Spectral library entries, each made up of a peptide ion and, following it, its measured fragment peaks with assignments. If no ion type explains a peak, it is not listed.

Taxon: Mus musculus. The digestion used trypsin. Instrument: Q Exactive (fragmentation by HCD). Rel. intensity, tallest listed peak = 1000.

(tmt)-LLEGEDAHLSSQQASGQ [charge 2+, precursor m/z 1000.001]
101.071 (69) "Imm-Q"
110.072 (759) "Imm-H"
147.077 (118) "y1"
200.103 (65) "QA internal"
204.098 (61) "y2"
209.104 (95) "AH internal"
216.098 (28) "SQ internal"
230.170 (1000) "cleaved tag"
251.151 (33) "HL internal"
291.130 (33) "y3"
315.260 (352) "a1"
343.255 (703) "b1"
456.339 (192) "b2"
472.214 (58) "y5-H2O"
547.788 (507) "b8^2"
585.382 (243) "b3"
604.330 (182) "b9^2"
638.841 (89) "b10-H2O^2"
639.341 (114) "b10-H2O^2 isotope"
642.403 (56) "b4"
647.845 (199) "b10^2"
682.354 (65) "b11-H2O^2"
691.369 (32) "b11^2"
743.450 (32) "a5"
746.386 (83) "b12-H2O^2"
755.387 (31) "b12^2"
771.445 (146) "b5"
868.460 (29) "b6-H2O"
886.472 (716) "b6"
957.509 (772) "b7"
1066.574 (79) "a8"
1094.568 (211) "b8"
Confidence: 99%

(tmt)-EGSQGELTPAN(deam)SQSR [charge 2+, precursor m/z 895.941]
158.093 (108) "y1-NH3"
175.119 (286) "y1"
216.098 (37) "SQ internal"
230.171 (462) "cleaved tag"
245.125 (92) "y2-NH3"
284.124 (84) "PAN(deam) internal"
331.219 (173) "a1"
359.212 (188) "b1"
371.156 (36) "PAN(deam)S internal"
416.235 (98) "b2"
460.215 (40) "y4-NH3"
475.273 (79) "a3"
477.242 (1000) "y4"
503.267 (111) "b3"
592.270 (45) "y5"
603.330 (45) "a4"
631.325 (166) "b4"
670.338 (100) "b5-H2O"
688.344 (99) "b5"
760.362 (168) "y7"
789.393 (84) "a6"
800.369 (38) "b6-NH3"
817.388 (338) "b6"
861.407 (40) "y8"
886.933 (88) "precursor-H2O^2"
887.434 (127) "precursor-NH3^2"
930.473 (210) "b7"
974.486 (45) "y9"
1013.502 (42) "b8-H2O"
1031.515 (142) "b8"
1314.637 (40) "b11"
1432.666 (111) "y14"
Confidence: 99%

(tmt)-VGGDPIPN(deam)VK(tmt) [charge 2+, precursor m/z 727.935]
183.150 (30) "PI-CO internal"
211.144 (34) "PI internal"
213.087 (20) "DP internal"
230.170 (602) "cleaved tag"
301.244 (126) "a1"
329.239 (157) "b1"
376.276 (267) "y1"
386.261 (62) "b2"
415.287 (14) "a3"
443.281 (61) "b3"
475.345 (1000) "y2"
558.309 (876) "b4"
573.345 (17) "y3-NH3"
590.372 (81) "y3"
655.361 (85) "b5"
669.414 (42) "y4-H2O"
687.424 (325) "y4"
740.452 (92) "a6"
768.446 (103) "b6"
897.561 (99) "y6"
980.527 (118) "b8"
Confidence: 99%

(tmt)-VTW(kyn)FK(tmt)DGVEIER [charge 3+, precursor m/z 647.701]
102.056 (44) "Imm-E"
112.088 (73) "Imm-R-NH3"
120.081 (50) "Imm-F"
157.098 (30) "GV internal"
158.093 (106) "y1-NH3"
175.119 (695) "y1"
215.140 (49) "EI-CO internal"
230.170 (1000) "cleaved tag"
243.134 (42) "EI internal"
286.140 (53) "GVE internal"
287.135 (59) "y2-NH3"
292.129 (37) "TW(kyn) internal"
301.244 (254) "a1"
304.162 (42) "y2"
329.239 (296) "b1"
400.220 (42) "y3-NH3"
417.246 (199) "y3"
430.286 (85) "b2"
473.295 (34) "K(tmt)D internal"
546.288 (36) "y4"
562.849 (74) "b5^2"
620.361 (444) "b3"
661.370 (32) "y9^2"
698.407 (100) "b8^2"
702.379 (585) "y6"
747.896 (40) "y10-NH3^2"
748.395 (62) "y10-NH3^2 isotope"
762.927 (212) "b9^2"
767.430 (43) "b4"
806.930 (67) "y11^2"
817.402 (57) "y7"
883.988 (48) "b11^2"
Confidence: 90%

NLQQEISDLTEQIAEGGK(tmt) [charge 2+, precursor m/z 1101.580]
101.072 (446) "Imm-Q"
200.140 (509) "a2"
211.108 (86) "b2-NH3"
228.135 (324) "b2"
230.170 (1000) "cleaved tag"
240.098 (682) "AEG-H2O internal"
258.109 (291) "AEG internal"
339.167 (146) "b3-NH3"
353.182 (121) "QEI-H2O internal"
356.193 (343) "b3"
368.157 (155) "QQE-H2O internal"
371.193 (118) "QEI internal"
376.276 (505) "y1"
386.167 (134) "QQE internal"
433.298 (306) "y2"
484.253 (88) "b4"
490.319 (888) "y3"
596.267 (91) "b5-NH3"
601.351 (102) "y4-H2O"
613.294 (114) "b5"
619.362 (348) "y4"
690.399 (669) "y5"
803.483 (222) "y6"
914.522 (97) "y7-NH3"
931.539 (112) "y7"
Confidence: 99%